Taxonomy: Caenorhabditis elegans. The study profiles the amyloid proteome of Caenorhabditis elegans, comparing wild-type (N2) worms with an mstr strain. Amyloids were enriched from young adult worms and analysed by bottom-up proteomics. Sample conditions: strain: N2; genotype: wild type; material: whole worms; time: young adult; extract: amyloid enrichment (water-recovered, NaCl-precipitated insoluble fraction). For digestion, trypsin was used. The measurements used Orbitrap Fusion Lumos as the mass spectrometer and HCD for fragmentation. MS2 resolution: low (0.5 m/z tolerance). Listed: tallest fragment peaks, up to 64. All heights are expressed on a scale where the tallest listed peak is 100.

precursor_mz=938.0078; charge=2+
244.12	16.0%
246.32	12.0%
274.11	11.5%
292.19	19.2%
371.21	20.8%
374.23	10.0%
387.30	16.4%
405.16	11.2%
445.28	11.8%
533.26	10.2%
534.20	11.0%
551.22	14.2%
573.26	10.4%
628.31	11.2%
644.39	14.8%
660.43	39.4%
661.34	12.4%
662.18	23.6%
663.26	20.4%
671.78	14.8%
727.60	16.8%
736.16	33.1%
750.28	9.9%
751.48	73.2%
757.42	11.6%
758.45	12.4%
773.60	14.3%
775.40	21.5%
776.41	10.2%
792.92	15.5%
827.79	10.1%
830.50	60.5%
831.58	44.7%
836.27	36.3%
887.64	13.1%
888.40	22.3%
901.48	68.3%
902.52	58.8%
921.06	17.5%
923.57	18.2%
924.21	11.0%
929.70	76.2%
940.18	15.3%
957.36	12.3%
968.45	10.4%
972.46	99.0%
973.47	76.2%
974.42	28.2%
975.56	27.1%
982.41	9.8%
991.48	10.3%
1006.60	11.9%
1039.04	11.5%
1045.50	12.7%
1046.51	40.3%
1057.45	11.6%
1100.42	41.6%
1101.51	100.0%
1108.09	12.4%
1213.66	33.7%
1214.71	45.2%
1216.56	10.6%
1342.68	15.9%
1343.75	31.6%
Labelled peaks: y2+ (246.32); y3+ (374.23); y4+ (445.28); y5+ (573.26); y6+ (660.43); y7+ (773.60); y8+ (830.50); y9+ (901.48); y10+ (972.46); y11+ (1100.42); y12+ (1213.66); y13+ (1342.68); y13++ (671.78); y14++ (736.16); y16++ (836.27); b3+ (292.19); b4+ (405.16); b5+ (533.26); b6+ (662.18); b7+ (775.40); b10+ (1045.50); b15++ (751.48); b3-H2O+ (274.11); b4-H2O+ (387.30); b6-H2O+ (644.39); b7-H2O+ (757.42); b7-NH3+ (758.45); y6+ M+1 (661.34); b7+ M+1 (776.41); y10+ M+1 (973.47)
Sequences that fit:
1. GFSLQELKAAGISQAQAR - near certain, 99%
PTMs: none
Molecular formula: C81H135N25O26
Monoisotopic mass: 1874.0010 Da
Mass error: +0.0 ppm
Matched intensity: 51%
Protein's organism: Caenorhabditis elegans
Precursor neutral mass: 1874.001 Da